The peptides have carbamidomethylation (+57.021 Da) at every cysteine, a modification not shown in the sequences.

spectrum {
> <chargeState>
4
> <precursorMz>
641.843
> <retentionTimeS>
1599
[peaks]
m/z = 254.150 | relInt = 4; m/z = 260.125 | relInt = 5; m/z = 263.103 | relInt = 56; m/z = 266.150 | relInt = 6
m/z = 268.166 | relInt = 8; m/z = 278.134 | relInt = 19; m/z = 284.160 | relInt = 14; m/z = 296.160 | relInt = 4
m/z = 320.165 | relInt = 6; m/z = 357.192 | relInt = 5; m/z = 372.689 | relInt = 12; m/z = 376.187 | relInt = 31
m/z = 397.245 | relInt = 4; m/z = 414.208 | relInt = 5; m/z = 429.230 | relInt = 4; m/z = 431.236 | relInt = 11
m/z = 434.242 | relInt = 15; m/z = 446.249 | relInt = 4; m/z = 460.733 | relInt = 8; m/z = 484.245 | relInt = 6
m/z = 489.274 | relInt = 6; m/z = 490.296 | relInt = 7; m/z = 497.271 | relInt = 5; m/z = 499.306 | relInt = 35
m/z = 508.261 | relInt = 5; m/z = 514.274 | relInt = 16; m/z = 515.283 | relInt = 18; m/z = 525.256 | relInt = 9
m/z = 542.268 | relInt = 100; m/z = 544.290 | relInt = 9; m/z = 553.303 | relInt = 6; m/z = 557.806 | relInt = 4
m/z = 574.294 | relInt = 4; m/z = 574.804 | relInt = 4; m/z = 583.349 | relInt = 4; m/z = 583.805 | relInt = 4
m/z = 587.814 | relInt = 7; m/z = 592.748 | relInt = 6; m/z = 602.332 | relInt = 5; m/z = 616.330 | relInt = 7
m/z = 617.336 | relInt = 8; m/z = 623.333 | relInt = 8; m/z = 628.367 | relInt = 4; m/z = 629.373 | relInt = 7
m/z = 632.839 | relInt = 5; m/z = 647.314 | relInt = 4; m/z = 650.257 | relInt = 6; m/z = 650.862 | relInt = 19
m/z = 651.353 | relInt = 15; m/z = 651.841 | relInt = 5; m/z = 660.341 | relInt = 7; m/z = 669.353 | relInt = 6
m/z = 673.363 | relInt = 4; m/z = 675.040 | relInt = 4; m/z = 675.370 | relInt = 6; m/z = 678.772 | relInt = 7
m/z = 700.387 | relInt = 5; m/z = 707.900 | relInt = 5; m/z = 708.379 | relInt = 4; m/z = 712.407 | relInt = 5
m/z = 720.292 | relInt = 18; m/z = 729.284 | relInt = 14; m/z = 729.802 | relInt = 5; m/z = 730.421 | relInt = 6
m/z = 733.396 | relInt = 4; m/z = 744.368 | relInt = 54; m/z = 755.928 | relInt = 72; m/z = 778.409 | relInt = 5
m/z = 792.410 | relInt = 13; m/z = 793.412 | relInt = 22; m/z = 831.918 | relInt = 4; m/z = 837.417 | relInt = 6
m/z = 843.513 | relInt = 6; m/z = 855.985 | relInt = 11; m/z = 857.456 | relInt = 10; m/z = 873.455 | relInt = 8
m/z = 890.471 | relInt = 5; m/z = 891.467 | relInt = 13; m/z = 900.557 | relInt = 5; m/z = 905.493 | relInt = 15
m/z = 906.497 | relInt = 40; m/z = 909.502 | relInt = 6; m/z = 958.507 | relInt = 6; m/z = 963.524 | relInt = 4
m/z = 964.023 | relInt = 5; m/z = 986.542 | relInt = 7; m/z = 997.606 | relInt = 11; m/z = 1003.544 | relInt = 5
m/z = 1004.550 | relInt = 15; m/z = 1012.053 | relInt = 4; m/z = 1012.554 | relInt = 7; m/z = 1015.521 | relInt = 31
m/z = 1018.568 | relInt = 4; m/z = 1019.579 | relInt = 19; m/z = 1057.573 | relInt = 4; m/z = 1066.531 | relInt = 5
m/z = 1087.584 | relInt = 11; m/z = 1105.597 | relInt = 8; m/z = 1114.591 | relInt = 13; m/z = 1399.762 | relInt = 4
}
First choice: RAEGQPPTTQVATLVGTLPYHEAK
Assignment confidence: very strong, 99%
Alternative assignments: none
PTMs: none
Elemental formula: C113H182N32O36
Calculated monoisotopic mass: 2563.3395 Da
Matched intensity: 37%
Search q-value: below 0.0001
Protein: Sigma-54 dependent transcriptional regulator, Fis family (MXAN_4899, Q1D2R7)
Position in protein: 377-400
Taxon: Myxococcus xanthus
Measured neutral mass: 2563.343 Da
Ion assignments:
484.245: y4+
647.314: y5+
744.368: y6+
372.689: y6++
857.456: y7+
429.230: y7++
958.507: y8+
1015.521: y9+
508.261: y9++
1114.591: y10+
557.806: y10++
1399.762: y13+
700.387: y13++
963.524: y18++
1012.053: y19++
675.040: y19+++
357.192: b3+
414.208: b4+
542.268: b5+
320.165: b6++
837.417: b8+
1066.531: b10+
669.353: b13++
906.497: y17-NH3++
1003.544: y19-NH3++
460.733: b9-H2O++
525.256: b10-NH3++
574.294: b11-H2O++
660.341: b13-H2O++
514.274: a5+
296.160: PPT internal
675.370: y19+++ isotope
964.023: y18++ isotope
1012.554: y19++ isotope
Further peaks fit a co-eluting peptide: DFIIKDGTITSA (2+, m/z 640.84): b2+ 263.103, y3+ 278.134, b3+ 376.187, b4+ 489.274, y8+ 792.410, y9+ 905.493

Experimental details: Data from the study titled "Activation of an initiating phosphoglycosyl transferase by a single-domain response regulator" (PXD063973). This sample is of Myxococcus xanthus DK 1622 origin. Protein cleavage by trypsin. Fragment spectra were generated by HCD and measured on Orbitrap Exploris 480.